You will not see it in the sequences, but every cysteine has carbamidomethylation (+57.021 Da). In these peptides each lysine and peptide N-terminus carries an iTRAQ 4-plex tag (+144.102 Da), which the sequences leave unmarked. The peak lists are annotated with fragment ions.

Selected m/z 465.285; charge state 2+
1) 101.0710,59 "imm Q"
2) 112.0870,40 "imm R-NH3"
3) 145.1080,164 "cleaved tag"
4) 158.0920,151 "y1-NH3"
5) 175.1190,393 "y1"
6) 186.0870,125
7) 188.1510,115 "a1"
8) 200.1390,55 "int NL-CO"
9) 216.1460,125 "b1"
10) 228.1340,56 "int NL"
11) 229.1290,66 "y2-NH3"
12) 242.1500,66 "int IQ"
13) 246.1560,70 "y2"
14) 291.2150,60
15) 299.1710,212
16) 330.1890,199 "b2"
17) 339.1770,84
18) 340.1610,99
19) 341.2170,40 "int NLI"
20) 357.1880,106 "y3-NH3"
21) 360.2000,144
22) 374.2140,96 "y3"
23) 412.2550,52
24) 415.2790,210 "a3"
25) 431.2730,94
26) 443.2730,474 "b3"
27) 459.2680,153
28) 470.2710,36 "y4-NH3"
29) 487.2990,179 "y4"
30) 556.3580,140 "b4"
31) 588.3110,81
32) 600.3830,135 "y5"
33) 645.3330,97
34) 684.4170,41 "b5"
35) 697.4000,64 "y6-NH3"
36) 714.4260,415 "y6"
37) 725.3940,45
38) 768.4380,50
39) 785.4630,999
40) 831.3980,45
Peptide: ANLIQAR, probability 99%
Mods: only the fixed ones | Bond coverage: 6 of 6 | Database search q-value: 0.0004 | Protein's organism: Mus musculus | Precursor neutral mass: 928.555 Da

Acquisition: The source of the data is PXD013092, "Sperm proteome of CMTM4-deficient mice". Sample species: Mus musculus. Sample details: material: sperm; itraq mix: Cmtm4 knockout and wild type. Protease used: trypsin. What were the spectra measured on? Q Exactive.